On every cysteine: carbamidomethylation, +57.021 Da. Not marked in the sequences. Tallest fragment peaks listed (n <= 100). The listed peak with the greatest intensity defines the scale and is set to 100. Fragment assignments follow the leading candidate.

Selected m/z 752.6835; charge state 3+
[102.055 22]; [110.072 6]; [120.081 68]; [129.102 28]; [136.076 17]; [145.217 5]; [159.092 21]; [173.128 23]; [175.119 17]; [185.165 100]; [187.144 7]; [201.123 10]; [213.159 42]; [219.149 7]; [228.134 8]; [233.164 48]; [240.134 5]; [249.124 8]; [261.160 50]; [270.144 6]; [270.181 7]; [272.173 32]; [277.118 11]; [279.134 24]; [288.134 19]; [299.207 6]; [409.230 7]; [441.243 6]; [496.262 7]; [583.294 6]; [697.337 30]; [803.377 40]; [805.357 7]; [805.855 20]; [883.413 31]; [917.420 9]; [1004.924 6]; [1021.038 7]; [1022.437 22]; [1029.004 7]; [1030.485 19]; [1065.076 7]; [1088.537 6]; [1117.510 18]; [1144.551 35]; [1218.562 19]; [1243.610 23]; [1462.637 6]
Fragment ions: imm. E = 102.055 | imm. H = 110.072 | imm. F = 120.081 | imm. W = 159.092 | y1 = 175.119 | a2 = 185.165 | b2 = 213.159 | internal-TF = 249.124 | b3 = 270.181 | y2 = 272.173 | internal-FE = 277.118 | y3 = 409.230 | y4 = 496.262 | y5 = 583.294 | y6 = 697.337 | y13++ = 805.357 | y7 = 883.413 | y17++ = 1022.437 | y8 = 1030.485 | y9 = 1117.510 | y10 = 1218.562 | y12 = 1462.637
Best match: VLGTFEFDETSFWNSSHPR
Assignment confidence: 99%
PTMs: none
Theoretical neutral mass: 2255.0283 Da
Matched intensity: 54%
Cleavages seen: 14 of 18
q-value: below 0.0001
Measured neutral mass: 2255.029 Da

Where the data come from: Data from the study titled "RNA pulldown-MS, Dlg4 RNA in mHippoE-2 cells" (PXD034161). Taxonomy: Mus musculus. Sample details: strain: mHippoE-2; material: hippocampal cell line lysate; extract: RNA pulldown, streptavidin-agarose, biotin elution. Cleaved with trypsin. The peptides were measured on Q Exactive HF.